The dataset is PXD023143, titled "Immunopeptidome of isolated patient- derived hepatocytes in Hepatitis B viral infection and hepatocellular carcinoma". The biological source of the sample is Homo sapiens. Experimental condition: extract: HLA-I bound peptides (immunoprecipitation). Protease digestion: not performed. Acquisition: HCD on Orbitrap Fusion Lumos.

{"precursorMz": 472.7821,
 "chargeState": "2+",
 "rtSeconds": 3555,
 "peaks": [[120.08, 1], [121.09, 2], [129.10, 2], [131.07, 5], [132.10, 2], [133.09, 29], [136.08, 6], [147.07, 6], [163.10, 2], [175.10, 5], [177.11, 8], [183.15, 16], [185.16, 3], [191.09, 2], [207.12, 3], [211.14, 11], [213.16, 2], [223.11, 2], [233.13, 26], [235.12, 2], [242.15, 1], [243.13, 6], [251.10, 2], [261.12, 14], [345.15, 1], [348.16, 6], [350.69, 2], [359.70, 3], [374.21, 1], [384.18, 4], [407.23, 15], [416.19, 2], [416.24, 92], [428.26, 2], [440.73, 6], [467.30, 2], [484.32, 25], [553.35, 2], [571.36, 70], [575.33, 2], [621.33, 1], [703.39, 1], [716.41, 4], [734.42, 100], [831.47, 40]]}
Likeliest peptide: LPYSPRVL (99%)
Mods: none | Formula: C45H73N11O11 | Explained intensity: 81% | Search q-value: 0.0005 | Protein match: Battenin (CLN3, Q13286) | Position in protein: 122-129 | Neutral mass: 943.550 Da | Residues the ladder does not order: P5-V7
Annotation: 132.10 [y1], 484.32 [y4], 571.36 [y5], 734.42 [y6], 831.47 [y7], 416.24 [y7 2+], 211.14 [b2], 374.21 [b3], 407.23 [b7 2+], 213.16 [y2-H2O], 467.30 [y4-NH3], 553.35 [y5-H2O], 716.41 [y6-H2O], 183.15 [a2], 223.11 [internal-YS-CO], 233.13 [internal-PY-CO], 251.10 [internal-YS], 261.12 [internal-PY], 348.16 [internal-PYS], 136.08 [imm. Y]